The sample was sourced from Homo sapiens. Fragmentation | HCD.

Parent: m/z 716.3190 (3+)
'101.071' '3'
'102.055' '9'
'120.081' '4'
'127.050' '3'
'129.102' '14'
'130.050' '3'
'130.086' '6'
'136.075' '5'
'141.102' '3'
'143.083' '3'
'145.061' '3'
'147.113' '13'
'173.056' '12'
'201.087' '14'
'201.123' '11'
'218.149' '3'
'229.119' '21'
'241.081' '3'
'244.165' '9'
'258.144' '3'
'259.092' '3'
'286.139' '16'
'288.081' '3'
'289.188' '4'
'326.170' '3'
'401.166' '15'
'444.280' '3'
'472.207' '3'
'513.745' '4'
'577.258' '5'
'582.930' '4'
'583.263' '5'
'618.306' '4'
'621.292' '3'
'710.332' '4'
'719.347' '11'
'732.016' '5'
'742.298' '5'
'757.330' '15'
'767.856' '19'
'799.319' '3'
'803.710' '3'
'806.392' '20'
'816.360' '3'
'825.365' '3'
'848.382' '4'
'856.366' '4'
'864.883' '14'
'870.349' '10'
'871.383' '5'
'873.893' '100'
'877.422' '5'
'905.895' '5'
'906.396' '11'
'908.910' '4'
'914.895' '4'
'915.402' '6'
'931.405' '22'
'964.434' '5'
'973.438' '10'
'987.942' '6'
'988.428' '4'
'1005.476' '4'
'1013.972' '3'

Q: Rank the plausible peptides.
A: GDLDPDDREEGAASTAEEAAK
Posterior probability: 99%

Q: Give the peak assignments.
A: y1 = 147.11; y2 = 218.15; y3 = 289.19; y6 = 618.31; y7 = 719.35; y8 = 806.39; y9 = 877.42; y11 = 1005.48; y14(2+) = 710.33; y15(2+) = 767.86; y16(2+) = 825.37; y17(2+) = 873.89; y18(2+) = 931.41; y19(2+) = 987.94; b2 = 173.06; b3 = 286.14; b4 = 401.17; y1-H2O = 129.10; y1-NH3 = 130.09; y2-NH3 = 201.12; y16-H2O(2+) = 816.36; y17-H2O(2+) = 864.88; b17-H2O(2+) = 856.37; a2 = 145.06; a3 = 258.14; AA internal = 143.08; AE internal = 201.09; DL internal = 229.12; EE-H2O internal = 241.08; EE internal = 259.09; LDP internal = 326.17; PDDREE internal = 742.30; E immonium = 102.06